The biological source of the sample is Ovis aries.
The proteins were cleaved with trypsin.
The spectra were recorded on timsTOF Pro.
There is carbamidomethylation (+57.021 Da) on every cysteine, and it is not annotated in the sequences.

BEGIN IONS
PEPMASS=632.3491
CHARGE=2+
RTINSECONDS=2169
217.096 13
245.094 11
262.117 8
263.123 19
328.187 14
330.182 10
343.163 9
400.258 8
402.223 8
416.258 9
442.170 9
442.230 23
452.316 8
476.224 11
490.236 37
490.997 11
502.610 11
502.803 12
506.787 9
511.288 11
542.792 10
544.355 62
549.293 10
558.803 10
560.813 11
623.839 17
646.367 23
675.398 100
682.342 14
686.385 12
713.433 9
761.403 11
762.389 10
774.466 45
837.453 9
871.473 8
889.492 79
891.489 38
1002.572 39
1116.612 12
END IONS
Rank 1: FNLDVMGALRK [almost certain, 99%]
Mods: none; Formula: C56H94N16O15S; Matched intensity: 61%; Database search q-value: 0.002; Protein: Integrin subunit alpha 7 (ITGA7, A0AC11B3C1); Observed mass: 1262.684 Da; Termini: one end was not made by the enzyme; Residues the ladder does not order: G7-K11
Fragment matches: 245.094 [b2-NH3] | 262.117 [b2] | 328.187 [internal-LDV] | 343.163 [internal-NLD] | 442.230 [internal-NLDV] | 490.236 [b4] | 544.355 [y5] | 558.803 [y10^2] | 623.839 [parent-NH3^2] | 675.398 [y6] | 774.466 [y7] | 871.473 [y8-H2O] | 889.492 [y8] | 1002.572 [y9] | 1116.612 [y10]